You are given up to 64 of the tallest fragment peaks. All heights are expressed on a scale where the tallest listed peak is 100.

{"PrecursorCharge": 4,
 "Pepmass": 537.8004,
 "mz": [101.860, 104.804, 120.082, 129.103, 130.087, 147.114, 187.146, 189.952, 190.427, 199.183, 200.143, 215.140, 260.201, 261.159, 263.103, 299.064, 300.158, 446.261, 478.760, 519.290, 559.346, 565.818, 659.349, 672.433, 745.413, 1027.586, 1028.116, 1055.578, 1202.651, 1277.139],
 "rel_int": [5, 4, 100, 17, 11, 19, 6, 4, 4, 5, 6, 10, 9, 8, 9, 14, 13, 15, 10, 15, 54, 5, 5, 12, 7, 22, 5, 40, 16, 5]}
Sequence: EKIEEEYQSLVKLIGELK, 90%
Modifications: none | Elemental formula: C97H162N22O32 | Precursor mass error: -0.0 ppm | Matched intensity: 33% | Organism: Bacillus subtilis | Measured neutral mass: 2147.172 Da
Interpreted peaks: {"129.103": "y1-H2O", "130.087": "y1-NH3", "147.114": "y1", "260.201": "y2", "300.158": "internal IGE", "446.261": "y4", "559.346": "y5", "672.433": "y6"}

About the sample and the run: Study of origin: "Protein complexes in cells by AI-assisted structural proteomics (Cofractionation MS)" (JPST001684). The sample comes from Bacillus subtilis subsp. subtilis str. 168. Conditions of this sample: strain: 168. Proteins were digested with trypsin. The data come from Q Exactive.